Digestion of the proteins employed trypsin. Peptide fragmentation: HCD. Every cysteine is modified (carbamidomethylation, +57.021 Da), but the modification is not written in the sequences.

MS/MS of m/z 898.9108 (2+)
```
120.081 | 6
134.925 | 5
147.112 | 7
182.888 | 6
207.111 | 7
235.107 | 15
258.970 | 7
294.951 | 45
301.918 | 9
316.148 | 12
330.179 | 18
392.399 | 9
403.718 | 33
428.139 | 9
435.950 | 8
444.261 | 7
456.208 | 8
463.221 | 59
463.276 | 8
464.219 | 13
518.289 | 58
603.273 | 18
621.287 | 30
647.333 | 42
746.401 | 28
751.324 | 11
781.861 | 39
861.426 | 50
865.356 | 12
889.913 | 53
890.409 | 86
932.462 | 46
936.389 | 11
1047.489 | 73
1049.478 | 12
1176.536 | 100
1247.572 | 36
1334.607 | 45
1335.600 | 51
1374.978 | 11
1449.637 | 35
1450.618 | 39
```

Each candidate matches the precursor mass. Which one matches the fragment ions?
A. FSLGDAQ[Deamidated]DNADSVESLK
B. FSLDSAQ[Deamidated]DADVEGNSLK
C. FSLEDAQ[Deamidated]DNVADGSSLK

Answer: B
The b and y ions that match come to 5 for A, 18 for B and 5 for C.

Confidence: 0.99
Ions assigned: 147.11 is y1 +K, 518.29 is y5, 647.33 is y6 +E, 746.40 is y7 +V, 861.43 is y8 +D, 932.46 is y9 +A, 1047.49 is y10 +D, 1176.54 is y11 +Q[Deamidated], 1247.57 is y12 +A, 1334.61 is y13 +S, 1449.64 is y14 +D, 781.86 is y15++ +L, 235.11 is b2 +FS, 463.22 is b4 +LD, 621.29 is b6 +SA, 865.36 is b8 +Q[Deamidated]D, 936.39 is b9 +A, 1450.62 is b14, 330.18 is b3-H2O, 603.27 is b6-H2O, 207.11 is a2, 889.91 is precursor-H2O++, 890.41 is precursor-NH3++, 316.15 is int. SLD, 120.08 is Imm-F, 1335.60 is y13 M+1